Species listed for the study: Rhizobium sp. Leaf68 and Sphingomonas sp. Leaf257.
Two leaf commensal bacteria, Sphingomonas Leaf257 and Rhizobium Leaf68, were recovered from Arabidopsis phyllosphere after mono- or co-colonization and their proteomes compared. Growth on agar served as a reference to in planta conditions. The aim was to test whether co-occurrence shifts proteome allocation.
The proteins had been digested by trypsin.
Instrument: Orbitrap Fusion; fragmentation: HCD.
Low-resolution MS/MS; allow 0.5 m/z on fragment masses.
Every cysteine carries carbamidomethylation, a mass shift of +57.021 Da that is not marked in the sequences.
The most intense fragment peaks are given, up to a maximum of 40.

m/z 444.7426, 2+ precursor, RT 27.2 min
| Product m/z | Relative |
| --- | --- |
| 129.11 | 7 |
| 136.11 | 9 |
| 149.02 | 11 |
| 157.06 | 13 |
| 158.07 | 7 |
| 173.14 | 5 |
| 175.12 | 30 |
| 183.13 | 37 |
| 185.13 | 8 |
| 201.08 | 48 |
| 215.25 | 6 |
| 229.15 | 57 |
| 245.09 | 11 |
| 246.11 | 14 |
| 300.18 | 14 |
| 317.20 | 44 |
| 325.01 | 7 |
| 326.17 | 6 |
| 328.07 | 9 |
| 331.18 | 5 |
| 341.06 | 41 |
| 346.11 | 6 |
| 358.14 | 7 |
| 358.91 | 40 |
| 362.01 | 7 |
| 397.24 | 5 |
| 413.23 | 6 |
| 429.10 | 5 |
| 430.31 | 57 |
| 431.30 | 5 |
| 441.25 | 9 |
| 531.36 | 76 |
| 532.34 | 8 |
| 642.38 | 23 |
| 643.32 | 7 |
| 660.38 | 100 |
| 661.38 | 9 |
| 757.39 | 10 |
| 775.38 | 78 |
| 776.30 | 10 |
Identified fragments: 175.12 [y1+ +R], 246.11 [y2+ +A], 317.20 [y3+ +A], 430.31 [y4+ +L], 531.36 [y5+ +T], 660.38 [y6+ +E], 775.38 [y7+ +D], 229.15 [b2+ +LD], 358.14 [b3+ +E], 157.06 [y1-H2O+], 300.18 [y3-NH3+], 413.23 [y4-NH3+], 642.38 [y6-H2O+], 757.39 [y7-H2O+], 441.25 [b4-H2O+], 201.08 [a2+], 532.34 [y5+ M+1], 661.38 [y6+ M+1], 776.30 [y7+ M+1]
First choice: LDETLAAR 99%
PTMs: none; Molecular formula: C37H65N11O14; Calculated mass: 887.4712 Da; Precursor mass error: -0.7 ppm; Intensity explained: 71%; Cleavages seen: 7 of 7; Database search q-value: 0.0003; Neutral mass: 887.471 Da